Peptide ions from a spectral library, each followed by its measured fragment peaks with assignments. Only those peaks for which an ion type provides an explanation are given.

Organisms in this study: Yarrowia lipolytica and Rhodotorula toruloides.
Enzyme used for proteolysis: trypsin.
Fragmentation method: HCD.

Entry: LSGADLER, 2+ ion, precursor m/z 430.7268
> 158.091 3 y1-NH3
> 159.075 15 int. AD-CO
> 173.127 26 a2
> 175.118 21 y1
> 187.070 12 int. AD
> 201.122 21 b2
> 240.133 5 b3-H2O
> 329.181 4 b4
> 417.245 15 y3
> 532.273 12 y4
> 603.312 7 y5
> 643.306 3 y6-NH3
> 660.330 81 y6
> 729.352 6 y7-H2O
> 747.362 100 y7
How sure: firm, 99%

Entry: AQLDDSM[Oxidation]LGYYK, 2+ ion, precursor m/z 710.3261
> 136.076 9 immonium Y
> 147.113 9 y1
> 183.076 33 b2-NH3
> 200.103 96 b2
> 310.177 15 y2
> 313.187 9 b3
> 473.249 7 y3
> 530.262 17 y4
> 643.338 11 y5
> 665.806 8 y11-H2O++
> 877.411 15 y7
> 928.449 9 y8-CH4SO
> 992.444 20 y8
> 1043.471 22 y9-CH4SO
> 1107.471 65 y9
> 1156.557 37 y10-CH4SO
> 1220.555 100 y10
How sure: firm, 99%

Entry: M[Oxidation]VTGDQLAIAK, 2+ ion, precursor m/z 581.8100
> 129.102 8 y1-H2O
> 147.112 13 y1
> 183.112 10 b2-CH4SO
> 218.149 17 y2
> 219.115 85 a2
> 247.110 30 b2
> 331.233 11 y3
> 348.161 14 b3
> 402.271 7 y4
> 549.812 21 precursor-CH4SO++
> 572.807 14 precursor-H2O++
> 815.458 36 y8
> 916.508 100 y9
> 1015.567 9 y10
How sure: firm, 99%